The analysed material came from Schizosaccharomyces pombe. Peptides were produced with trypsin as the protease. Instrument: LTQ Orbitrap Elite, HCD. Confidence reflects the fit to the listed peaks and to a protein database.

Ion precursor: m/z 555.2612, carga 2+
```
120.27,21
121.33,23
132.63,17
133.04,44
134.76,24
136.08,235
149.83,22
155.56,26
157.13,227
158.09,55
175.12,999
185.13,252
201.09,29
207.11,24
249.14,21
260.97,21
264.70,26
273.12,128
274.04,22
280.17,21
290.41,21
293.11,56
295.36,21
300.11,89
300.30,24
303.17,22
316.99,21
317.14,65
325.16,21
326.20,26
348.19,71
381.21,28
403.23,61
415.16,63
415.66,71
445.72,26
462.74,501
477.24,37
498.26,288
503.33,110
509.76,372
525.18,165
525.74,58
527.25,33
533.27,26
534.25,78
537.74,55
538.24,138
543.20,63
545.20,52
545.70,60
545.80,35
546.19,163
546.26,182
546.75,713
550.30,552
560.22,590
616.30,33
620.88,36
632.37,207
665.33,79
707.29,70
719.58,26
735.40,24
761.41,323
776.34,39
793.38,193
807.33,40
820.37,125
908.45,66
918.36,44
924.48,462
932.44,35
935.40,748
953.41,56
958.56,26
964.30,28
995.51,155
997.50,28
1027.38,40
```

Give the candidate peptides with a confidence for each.
C[Carbamidomethyl]RQDFLDR, 99%

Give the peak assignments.
175.12 y1, 403.23 y3, 550.30 y4, 665.33 y5, 793.38 y6, 317.14 b2, 560.22 b4, 707.29 b5, 820.37 b6, 935.40 b7, 158.09 y1-NH3, 273.12 y2-NH3, 533.27 y4-NH3, 300.11 b2-NH3, 543.20 b4-NH3, 133.04 a1, 546.26 prec-H2O^2, 546.75 prec-NH3^2

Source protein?
Large ribosomal subunit protein eL21A (rpl2101, Q9UUC1), residues 101 to 108 (shared; other genes: 1).

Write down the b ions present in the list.
b2, b4, b5, b6 and b7.

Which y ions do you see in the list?
y1, y3, y4, y5 and y6.

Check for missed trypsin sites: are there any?
The number of missed sites is 1: after R2.